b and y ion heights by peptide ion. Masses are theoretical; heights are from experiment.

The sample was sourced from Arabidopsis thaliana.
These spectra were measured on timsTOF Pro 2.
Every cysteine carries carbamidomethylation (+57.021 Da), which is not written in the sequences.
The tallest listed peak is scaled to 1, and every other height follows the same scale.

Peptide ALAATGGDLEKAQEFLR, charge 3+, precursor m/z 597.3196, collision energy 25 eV
435.271 : 0.628 (y3)
657.320 : 0.049 (b8)
681.854 : 1.000 (y12 2+)
692.373 : 0.240 (y5)
732.378 : 0.514 (y13 2+)
763.410 : 0.481 (y6)
767.897 : 0.721 (y14 2+)
803.415 : 0.623 (y15 2+)
1305.680 : 0.383 (y11)

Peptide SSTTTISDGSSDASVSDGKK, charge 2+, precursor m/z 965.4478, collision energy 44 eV
447.256 : 1.000 (y4)
534.288 : 0.667 (y5)
791.426 : 0.679 (y8)
1080.517 : 0.864 (y11)
1137.538 : 0.766 (y12)
1252.565 : 0.531 (y13)
1339.597 : 0.766 (y14)

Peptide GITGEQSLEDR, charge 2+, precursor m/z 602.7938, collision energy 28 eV
419.188 : 0.541 (y3)
532.273 : 0.561 (y4)
619.305 : 0.979 (y5)
933.427 : 1.000 (y8)
1034.475 : 0.908 (y9)

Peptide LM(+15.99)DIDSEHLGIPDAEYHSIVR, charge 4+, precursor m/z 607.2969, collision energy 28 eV
306.185 : 0.788 (y5 2+)
376.154 : 0.125 (b3)
474.303 : 0.125 (y4)
487.756 : 0.969 (y8 2+)
564.255 : 1.000 (b10 2+)
593.796 : 0.869 (y10 2+)
611.362 : 0.644 (y5)
678.849 : 0.825 (y12 2+)
762.356 : 0.731 (b14 2+)
774.426 : 0.513 (y6)
903.468 : 0.312 (y7)
957.398 : 0.581 (b8)
969.471 : 0.612 (y17 2+)
974.505 : 0.544 (y8)

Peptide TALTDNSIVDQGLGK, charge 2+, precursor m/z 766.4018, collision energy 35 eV
374.240 : 0.861 (y4)
387.224 : 0.814 (b4)
502.298 : 0.629 (y5)
616.294 : 0.371 (b6)
617.325 : 0.563 (y6)
703.326 : 0.139 (b7)
716.394 : 1.000 (y7)
829.478 : 0.649 (y8)
916.510 : 0.430 (y9)
1030.553 : 0.139 (y10)
1145.580 : 0.662 (y11)
1158.564 : 0.457 (b11)
1246.627 : 0.583 (y12)
1328.669 : 0.384 (b13)
1359.711 : 0.814 (y13)

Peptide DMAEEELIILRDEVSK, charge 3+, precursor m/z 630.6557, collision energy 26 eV
447.154 : 0.467 (b4)
480.280 : 0.664 (y8 2+)
577.283 : 0.082 (y5)
657.885 : 0.582 (y11 2+)
722.406 : 0.377 (y12 2+)
786.928 : 0.688 (y13 2+)
818.324 : 0.295 (b7)
822.446 : 1.000 (y14 2+)
959.552 : 0.307 (y8)
1185.720 : 0.242 (y10)

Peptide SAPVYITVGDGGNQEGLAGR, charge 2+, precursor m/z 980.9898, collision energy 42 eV
303.178 : 1.000 (y3)
355.198 : 0.847 (b4)
844.427 : 0.573 (y8)
1060.531 : 0.618 (b11)
1073.497 : 0.588 (y11)
1117.552 : 0.656 (b12)
1130.518 : 0.313 (y12)
1229.587 : 0.824 (y13)
1330.635 : 0.656 (y14)
1658.802 : 0.855 (b17)

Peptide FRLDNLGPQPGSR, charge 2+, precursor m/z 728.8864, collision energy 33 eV
532.288 : 0.833 (b4)
698.358 : 1.000 (y7)
811.442 : 0.667 (y8)
816.436 : 0.948 (b7)
925.485 : 0.865 (y9)
1040.512 : 0.510 (y10)

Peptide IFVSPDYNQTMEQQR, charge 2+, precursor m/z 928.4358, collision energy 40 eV
261.160 : 0.941 (b2)
431.236 : 0.424 (y3)
447.260 : 0.106 (b4)
560.279 : 0.753 (y4)
691.319 : 0.871 (y5)
792.367 : 0.859 (y6)
920.425 : 1.000 (y7)
1165.552 : 0.624 (b10)
1409.611 : 0.988 (y11)

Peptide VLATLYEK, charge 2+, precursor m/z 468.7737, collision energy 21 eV
439.219 : 0.756 (y3)
552.303 : 0.390 (y4)
653.350 : 1.000 (y5)
724.388 : 0.992 (y6)
837.472 : 0.895 (y7)

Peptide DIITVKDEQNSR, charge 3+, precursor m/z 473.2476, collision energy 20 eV
538.770 : 0.461 (y9 2+)
595.312 : 1.000 (y10 2+)
633.295 : 0.423 (y5)
748.322 : 0.553 (y6)
876.417 : 0.615 (y7)
975.485 : 0.260 (y8)